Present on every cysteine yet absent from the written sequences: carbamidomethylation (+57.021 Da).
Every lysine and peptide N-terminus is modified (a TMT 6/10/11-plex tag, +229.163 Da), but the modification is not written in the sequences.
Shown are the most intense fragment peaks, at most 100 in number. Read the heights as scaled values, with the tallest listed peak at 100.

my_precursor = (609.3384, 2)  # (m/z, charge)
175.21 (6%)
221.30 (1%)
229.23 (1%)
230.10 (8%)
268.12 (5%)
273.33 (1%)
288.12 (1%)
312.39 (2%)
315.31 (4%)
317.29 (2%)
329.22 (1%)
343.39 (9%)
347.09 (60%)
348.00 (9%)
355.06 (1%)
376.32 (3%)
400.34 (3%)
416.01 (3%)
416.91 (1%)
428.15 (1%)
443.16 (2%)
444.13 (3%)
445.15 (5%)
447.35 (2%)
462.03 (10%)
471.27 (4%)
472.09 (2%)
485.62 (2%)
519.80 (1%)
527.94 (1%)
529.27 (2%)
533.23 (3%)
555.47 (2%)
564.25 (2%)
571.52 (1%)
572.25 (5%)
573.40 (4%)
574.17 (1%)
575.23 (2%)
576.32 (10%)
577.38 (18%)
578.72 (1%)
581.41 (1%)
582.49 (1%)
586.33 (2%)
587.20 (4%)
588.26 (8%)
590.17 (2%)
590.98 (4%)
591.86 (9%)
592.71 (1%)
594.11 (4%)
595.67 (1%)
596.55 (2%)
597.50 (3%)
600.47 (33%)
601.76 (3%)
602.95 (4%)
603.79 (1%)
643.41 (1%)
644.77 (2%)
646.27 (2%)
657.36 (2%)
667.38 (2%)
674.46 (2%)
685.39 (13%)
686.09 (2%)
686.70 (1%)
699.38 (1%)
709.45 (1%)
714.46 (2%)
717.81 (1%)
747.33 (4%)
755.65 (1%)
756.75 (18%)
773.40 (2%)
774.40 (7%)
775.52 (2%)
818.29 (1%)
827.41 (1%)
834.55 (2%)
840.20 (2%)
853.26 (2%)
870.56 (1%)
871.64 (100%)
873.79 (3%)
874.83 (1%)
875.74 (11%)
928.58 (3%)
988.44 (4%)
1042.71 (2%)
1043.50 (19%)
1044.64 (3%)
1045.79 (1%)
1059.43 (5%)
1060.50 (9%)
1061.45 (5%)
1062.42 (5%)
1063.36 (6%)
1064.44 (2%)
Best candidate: LGATLAN(+0.98)GDR
Posterior probability: 98%
Formula: C48[13C]4H89N14[15N]O18
Error: +0.6 ppm
Intensity explained: 56%
Stretches of unproven order: none
Peaks accounted for: 175.21 is y1, 347.09 is y3, 462.03 is y4, 533.23 is y5, 747.33 is y7, 343.39 is b1, 400.34 is b2, 471.27 is b3, 572.25 is b4, 685.39 is b5, 756.75 is b6, 871.64 is b7, 928.58 is b8, 1043.50 is b9, 444.13 is y4-H2O, 445.15 is y4-NH3, 315.31 is a1, 600.47 is prec-H2O 2+, 472.09 is b3 isotope, 1044.64 is b9 isotope

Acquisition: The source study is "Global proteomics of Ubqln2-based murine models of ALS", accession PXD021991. The study's record names Homo sapiens and Mus musculus. Conditions of this sample: material: hippocampus; tmt channels: Ubqln2 knockout and wild type littermates mixed; method: TMT10-plex SPS-MS3, Orbitrap Fusion; fraction: 3. Proteins were digested with trypsin. Fragment ions were generated by CID. Low-resolution MS/MS; allow 0.5 m/z on fragment masses.